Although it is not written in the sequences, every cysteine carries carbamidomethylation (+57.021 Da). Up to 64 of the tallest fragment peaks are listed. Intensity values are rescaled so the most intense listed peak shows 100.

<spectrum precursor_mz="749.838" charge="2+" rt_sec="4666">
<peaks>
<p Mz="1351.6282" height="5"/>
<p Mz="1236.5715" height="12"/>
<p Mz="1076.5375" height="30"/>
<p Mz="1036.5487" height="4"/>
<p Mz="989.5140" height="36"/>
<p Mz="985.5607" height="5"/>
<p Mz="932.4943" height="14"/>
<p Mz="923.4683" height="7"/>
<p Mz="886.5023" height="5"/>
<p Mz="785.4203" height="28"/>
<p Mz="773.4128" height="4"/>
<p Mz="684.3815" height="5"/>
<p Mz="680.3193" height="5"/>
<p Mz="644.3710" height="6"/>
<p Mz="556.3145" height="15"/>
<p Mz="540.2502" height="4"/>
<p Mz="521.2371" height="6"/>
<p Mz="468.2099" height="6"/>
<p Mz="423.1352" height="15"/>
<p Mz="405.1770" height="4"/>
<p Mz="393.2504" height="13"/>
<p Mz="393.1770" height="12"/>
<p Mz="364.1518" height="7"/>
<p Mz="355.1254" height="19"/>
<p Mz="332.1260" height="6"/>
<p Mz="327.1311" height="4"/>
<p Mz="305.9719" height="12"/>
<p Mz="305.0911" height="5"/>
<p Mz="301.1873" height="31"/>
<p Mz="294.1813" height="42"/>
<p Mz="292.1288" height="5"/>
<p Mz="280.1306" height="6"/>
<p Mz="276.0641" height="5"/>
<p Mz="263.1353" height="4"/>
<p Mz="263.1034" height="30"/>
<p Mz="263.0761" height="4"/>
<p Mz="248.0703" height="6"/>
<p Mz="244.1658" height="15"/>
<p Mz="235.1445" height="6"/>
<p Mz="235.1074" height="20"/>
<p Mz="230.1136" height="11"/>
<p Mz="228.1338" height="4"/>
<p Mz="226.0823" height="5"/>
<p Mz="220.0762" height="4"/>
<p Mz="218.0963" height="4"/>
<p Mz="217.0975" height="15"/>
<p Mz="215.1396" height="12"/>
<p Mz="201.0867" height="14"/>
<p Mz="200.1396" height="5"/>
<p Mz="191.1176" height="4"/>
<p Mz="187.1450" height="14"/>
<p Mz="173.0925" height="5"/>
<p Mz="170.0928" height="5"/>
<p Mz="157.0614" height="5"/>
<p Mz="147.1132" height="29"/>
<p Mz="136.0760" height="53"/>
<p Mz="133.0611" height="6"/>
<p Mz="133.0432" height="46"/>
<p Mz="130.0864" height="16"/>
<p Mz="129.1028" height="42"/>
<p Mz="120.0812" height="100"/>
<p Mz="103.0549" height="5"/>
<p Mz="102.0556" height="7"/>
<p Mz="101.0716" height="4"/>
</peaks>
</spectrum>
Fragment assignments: 147.11 is y1, 294.18 is y2, 393.25 is y3, 556.31 is y4, 684.38 is y5, 785.42 is y6, 932.49 is y7, 989.51 is y8, 1076.54 is y9, 1236.57 is y10, 263.10 is b2, 423.14 is b3, 129.10 is y1-H2O, 130.09 is y1-NH3, 235.11 is a2, 220.08 is internal CS-CO, 230.11 is internal TQ, 248.07 is internal CS, 276.06 is internal DC, 292.13 is internal QY, 305.09 is internal CSG, 393.18 is internal TQY, 540.25 is internal FTQY, 101.07 is imm. Q, 120.08 is imm. F, 133.04 is imm. C(cam), 136.08 is imm. Y
Peptide: FDCSGFTQYVFK
Assignment confidence: 0.99
Theoretical neutral mass: 1497.6599 Da
Explained intensity: 68%
Bonds covered: 10 of 11
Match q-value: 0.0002
Protein: SH3-domain protein (CD630_11350, Q18AZ7)
Stretches of unproven order: F1-D2

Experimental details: Taxon: Clostridioides difficile 630. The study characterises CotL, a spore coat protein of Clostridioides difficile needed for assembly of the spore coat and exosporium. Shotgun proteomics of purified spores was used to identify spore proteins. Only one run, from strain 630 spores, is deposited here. The digestion used trypsin. Acquisition details: instrument Q Exactive HF, fragmentation HCD.